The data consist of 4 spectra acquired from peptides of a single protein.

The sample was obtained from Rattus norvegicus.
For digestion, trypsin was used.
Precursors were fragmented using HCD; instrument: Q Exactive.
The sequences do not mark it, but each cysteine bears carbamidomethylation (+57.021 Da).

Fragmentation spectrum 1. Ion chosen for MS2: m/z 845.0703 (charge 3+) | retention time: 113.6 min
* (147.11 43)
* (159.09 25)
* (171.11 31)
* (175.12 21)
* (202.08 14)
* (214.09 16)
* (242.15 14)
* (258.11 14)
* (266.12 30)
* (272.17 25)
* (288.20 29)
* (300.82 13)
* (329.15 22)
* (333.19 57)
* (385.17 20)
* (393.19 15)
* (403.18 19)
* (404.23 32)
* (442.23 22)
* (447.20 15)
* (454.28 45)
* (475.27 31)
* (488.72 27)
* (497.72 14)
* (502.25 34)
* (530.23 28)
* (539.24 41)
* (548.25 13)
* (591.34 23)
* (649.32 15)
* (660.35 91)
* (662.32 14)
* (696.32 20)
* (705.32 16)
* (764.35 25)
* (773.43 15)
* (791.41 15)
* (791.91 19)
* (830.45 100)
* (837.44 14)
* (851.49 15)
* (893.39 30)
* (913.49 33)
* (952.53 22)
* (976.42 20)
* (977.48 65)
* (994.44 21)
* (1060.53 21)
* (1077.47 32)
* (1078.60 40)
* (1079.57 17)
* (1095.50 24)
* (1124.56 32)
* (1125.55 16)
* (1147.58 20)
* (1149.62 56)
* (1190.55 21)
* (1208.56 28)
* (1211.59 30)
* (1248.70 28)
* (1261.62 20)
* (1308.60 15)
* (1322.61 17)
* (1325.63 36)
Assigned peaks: 147.11 (y1 +K) | 333.19 (y2 +W) | 404.23 (y3 +A) | 475.27 (y4 +A) | 660.35 (y6 +GQ) | 773.43 (y7 +L) | 830.45 (y8 +G) | 977.48 (y9 +M(ox)) | 1124.56 (y10 +F) | 1211.59 (y11 +S) | 1325.63 (y12 +N) | 266.12 (b2 +HQ) | 403.18 (b3 +H) | 502.25 (b4 +V) | 649.32 (b5 +F) | 764.35 (b6 +D) | 893.39 (b7 +E) | 447.20 (b7^2) | 994.44 (b8 +T) | 497.72 (b8^2) | 548.25 (b9^2 +T) | 1208.56 (b10 +L) | 1322.61 (b11 +N) | 705.32 (b12^2 +S) | 913.49 (y9-CH4SO) | 1308.60 (y12-NH3) | 1125.55 (y20-H2O^2) | 385.17 (b3-H2O) | 976.42 (b8-H2O) | 488.72 (b8-H2O^2) | 1077.47 (b9-H2O) | 539.24 (b9-H2O^2) | 1190.55 (b10-H2O) | 696.32 (b12-H2O^2) | 171.11 (internal GL) | 202.08 (internal NS) | 159.09 (imm W)
Proposed sequence: HQHVFDETTLNSFM(ox)GLGQAAWK (very high)

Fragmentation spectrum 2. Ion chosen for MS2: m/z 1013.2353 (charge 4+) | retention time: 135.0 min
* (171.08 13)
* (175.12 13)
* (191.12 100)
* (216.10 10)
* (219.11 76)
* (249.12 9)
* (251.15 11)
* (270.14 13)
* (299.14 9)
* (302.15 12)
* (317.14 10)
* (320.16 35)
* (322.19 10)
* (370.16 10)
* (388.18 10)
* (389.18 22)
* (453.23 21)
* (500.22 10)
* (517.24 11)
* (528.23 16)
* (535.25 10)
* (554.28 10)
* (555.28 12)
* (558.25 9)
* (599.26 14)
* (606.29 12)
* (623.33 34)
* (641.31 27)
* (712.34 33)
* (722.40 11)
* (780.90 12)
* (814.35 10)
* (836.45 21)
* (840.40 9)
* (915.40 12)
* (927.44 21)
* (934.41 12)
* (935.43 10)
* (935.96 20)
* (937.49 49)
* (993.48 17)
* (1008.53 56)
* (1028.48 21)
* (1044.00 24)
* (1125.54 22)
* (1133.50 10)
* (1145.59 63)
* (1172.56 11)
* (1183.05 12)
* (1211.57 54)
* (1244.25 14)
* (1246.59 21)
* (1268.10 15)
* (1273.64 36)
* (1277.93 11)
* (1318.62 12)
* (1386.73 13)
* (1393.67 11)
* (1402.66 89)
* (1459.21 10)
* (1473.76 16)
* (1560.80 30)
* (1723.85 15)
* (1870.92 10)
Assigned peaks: 175.12 (y1 +R) | 322.19 (y2 +F) | 453.23 (y3 +M) | 623.33 (y5 +GI) | 722.40 (y6 +V) | 836.45 (y7 +N) | 937.49 (y8 +T) | 1008.53 (y9 +A) | 1145.59 (y10 +H) | 1273.64 (y11 +Q) | 1386.73 (y12 +L) | 1473.76 (y13 +S) | 1560.80 (y14 +S) | 780.90 (y14^2) | 1723.85 (y15 +Y) | 1870.92 (y16 +F) | 935.96 (y16^2) | 993.48 (y17^2 +D) | 1044.00 (y18^2 +T) | 1125.54 (y19^2 +Y) | 1183.05 (y20^2 +D) | 1211.57 (y21^2 +G) | 1268.10 (y22^2 +I) | 1318.62 (y23^2 +T) | 1402.66 (y25^2 +PA) | 935.43 (y25^3) | 1459.21 (y26^2 +L) | 1172.56 (y32^3) | 1244.25 (y34^3 +SQ) | 1277.93 (y35^3 +T) | 219.11 (b2 +AF) | 320.16 (b3 +T) | 535.25 (b5 +SQ) | 606.29 (b6 +A) | 1133.50 (b11) | 1246.59 (b12 +L) | 927.44 (y16-NH3^2) | 1393.67 (y25-H2O^2) | 302.15 (b3-H2O) | 389.18 (b4-H2O) | 517.24 (b5-H2O) | 558.25 (b11-H2O^2) | 191.12 (a2) | 216.10 (internal SQ) | 249.12 (internal FT) | 251.15 (internal HL) | 270.14 (internal PAT) | 299.14 (internal TSQ-H2O) | 317.14 (internal TSQ) | 370.16 (internal TMH) | 388.18 (internal TSQA) | 555.28 (internal PATIGD)
Proposed sequence: AFTSQASATMHLPATIGDYTDFYSSLQHATNVGIMFR (very high)

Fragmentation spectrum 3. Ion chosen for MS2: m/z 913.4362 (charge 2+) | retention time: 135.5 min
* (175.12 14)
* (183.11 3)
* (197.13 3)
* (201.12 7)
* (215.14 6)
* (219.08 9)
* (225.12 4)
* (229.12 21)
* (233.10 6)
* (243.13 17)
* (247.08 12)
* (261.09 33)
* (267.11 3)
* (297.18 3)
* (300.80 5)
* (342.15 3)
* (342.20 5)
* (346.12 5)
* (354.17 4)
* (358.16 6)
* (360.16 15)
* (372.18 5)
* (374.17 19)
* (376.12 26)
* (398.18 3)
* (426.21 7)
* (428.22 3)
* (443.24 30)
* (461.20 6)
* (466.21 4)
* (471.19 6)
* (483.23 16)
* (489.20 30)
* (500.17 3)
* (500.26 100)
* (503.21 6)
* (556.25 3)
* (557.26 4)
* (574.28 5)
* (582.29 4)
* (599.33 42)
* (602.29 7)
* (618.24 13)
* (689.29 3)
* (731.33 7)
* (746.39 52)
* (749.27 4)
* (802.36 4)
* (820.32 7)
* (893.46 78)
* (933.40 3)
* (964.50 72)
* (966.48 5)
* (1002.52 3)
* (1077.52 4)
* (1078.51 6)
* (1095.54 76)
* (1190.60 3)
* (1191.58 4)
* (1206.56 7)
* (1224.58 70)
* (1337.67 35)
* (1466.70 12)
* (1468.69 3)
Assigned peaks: 175.12 (y1 +R) | 443.24 (y4 +PGN) | 500.26 (y5 +G) | 599.33 (y6 +V) | 746.39 (y7 +F) | 893.46 (y8 +F) | 964.50 (y9 +A) | 1095.54 (y10 +M) | 1224.58 (y11 +E) | 1337.67 (y12 +L) | 1466.70 (y13 +E) | 229.12 (b2 +LD) | 360.16 (b3 +M) | 489.20 (b4 +E) | 602.29 (b5 +L) | 731.33 (b6 +E) | 933.40 (b8 +MA) | 426.21 (y4-NH3) | 483.23 (y5-NH3) | 582.29 (y6-NH3) | 1078.51 (y10-NH3) | 342.15 (b3-H2O) | 471.19 (b4-H2O) | 201.12 (a2) | 461.20 (a4) | 215.14 (internal EL-CO) | 219.08 (internal DM-CO) | 225.12 (internal EL-H2O) | 233.10 (internal ME-CO) | 243.13 (internal EL) | 247.08 (internal DM) | 261.09 (internal ME) | 354.17 (internal ELE-H2O) | 372.18 (internal ELE) | 374.17 (internal MEL) | 376.12 (internal DME) | 503.21 (internal MELE)
Proposed sequence: LDMELEMAFFVGPGNR (very high)

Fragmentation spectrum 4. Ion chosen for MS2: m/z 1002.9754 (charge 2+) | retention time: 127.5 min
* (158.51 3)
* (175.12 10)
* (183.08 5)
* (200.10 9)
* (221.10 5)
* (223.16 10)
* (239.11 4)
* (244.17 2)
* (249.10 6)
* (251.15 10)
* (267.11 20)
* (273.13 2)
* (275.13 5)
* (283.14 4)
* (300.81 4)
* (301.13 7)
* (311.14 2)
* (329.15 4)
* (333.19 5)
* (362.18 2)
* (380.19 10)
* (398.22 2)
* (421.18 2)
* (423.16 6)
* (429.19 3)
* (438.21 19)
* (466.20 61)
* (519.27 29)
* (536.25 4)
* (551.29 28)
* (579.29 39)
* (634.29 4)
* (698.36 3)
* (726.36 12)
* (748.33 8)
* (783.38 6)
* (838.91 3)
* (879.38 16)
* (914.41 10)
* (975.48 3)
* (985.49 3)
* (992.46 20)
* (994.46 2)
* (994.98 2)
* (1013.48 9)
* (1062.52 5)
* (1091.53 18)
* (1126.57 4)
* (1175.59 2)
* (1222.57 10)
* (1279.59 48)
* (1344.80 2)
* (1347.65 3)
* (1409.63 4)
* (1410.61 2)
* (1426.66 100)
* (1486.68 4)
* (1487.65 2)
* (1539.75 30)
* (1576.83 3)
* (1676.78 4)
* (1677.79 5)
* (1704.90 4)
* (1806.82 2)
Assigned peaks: 175.12 (y1 +R) | 333.19 (y3 +SA) | 519.27 (y4 +W) | 634.29 (y5 +D) | 748.33 (y6 +N) | 879.38 (y7 +M) | 992.46 (y8 +L) | 1091.53 (y9 +V) | 1222.57 (y10 +M) | 1279.59 (y11 +G) | 1426.66 (y12 +F) | 1539.75 (y13 +I) | 838.91 (y14^2 +H) | 200.10 (b2 +AQ) | 329.15 (b3 +E) | 466.20 (b4 +H) | 579.29 (b5 +I) | 726.36 (b6 +F) | 783.38 (b7 +G) | 914.41 (b8 +M) | 1013.48 (b9 +V) | 1126.57 (b10 +L) | 1486.68 (b13 +MND) | 1409.63 (y12-NH3) | 183.08 (b2-NH3) | 311.14 (b3-H2O) | 438.21 (a4) | 551.29 (a5) | 698.36 (a6) | 985.49 (a9) | 994.46 (prec-NH3^2) | 223.16 (internal HI-CO) | 239.11 (internal EH-CO) | 249.10 (internal EH-H2O) | 251.15 (internal HI) | 267.11 (internal EH) | 362.18 (internal EHI-H2O) | 380.19 (internal EHI) | 398.22 (internal HIF)
Proposed sequence: AQEHIFGMVLMNDWSAR (very high)

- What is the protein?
  Fumarylacetoacetase (Fah, P25093).

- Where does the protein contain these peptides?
  HQHVFDETTLNSFMGLGQAAWK (58-79), AFTSQASATMHLPATIGDYTDFYSSLQHATNVGIMFR (106-142), LDMELEMAFFVGPGNR (196-211), AQEHIFGMVLMNDWSAR (221-237).

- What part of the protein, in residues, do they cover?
  22% coverage, from 92 of 419 residues.